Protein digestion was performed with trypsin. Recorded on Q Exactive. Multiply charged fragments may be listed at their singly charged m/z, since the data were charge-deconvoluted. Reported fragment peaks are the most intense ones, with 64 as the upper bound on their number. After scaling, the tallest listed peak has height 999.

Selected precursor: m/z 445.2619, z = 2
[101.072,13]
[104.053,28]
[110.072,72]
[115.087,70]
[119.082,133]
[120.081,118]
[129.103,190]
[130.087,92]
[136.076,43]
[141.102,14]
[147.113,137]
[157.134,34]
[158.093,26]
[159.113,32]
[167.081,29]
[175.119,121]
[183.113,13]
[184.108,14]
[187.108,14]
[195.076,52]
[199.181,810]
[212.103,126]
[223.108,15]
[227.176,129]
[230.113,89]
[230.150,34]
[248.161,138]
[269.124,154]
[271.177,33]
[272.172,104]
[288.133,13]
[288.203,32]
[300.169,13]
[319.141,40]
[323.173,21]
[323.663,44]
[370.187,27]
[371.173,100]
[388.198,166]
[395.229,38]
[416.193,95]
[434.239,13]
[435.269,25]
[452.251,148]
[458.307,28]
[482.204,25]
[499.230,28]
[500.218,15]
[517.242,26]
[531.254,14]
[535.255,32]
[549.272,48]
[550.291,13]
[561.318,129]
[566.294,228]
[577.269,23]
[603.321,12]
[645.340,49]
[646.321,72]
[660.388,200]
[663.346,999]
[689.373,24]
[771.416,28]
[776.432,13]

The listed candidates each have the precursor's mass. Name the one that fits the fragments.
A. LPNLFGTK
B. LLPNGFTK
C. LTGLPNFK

Answer: B
Tally of matched b and y ions: 4 for A, 8 for B and 2 for C.

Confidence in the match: 0.99
Fragment annotation: 120.081 [Imm-F]; 129.103 [y1-H2O]; 130.087 [y1-NH3]; 147.113 [y1]; 184.108 [PN-CO internal]; 199.181 [a2]; 212.103 [PN internal]; 227.176 [b2]; 230.150 [y2-H2O]; 248.161 [y2]; 269.124 [PNG internal]; 319.141 [NGF internal]; 323.173 [y6-H2O++]; 323.663 [y6-NH3++]; 395.229 [y3]; 416.193 [PNGF internal]; 434.239 [y4-H2O]; 452.251 [y4]; 517.242 [PNGFT internal]; 549.272 [y5-NH3]; 566.294 [y5]; 645.340 [y6-H2O]; 646.321 [y6-NH3]; 663.346 [y6]; 776.432 [y7]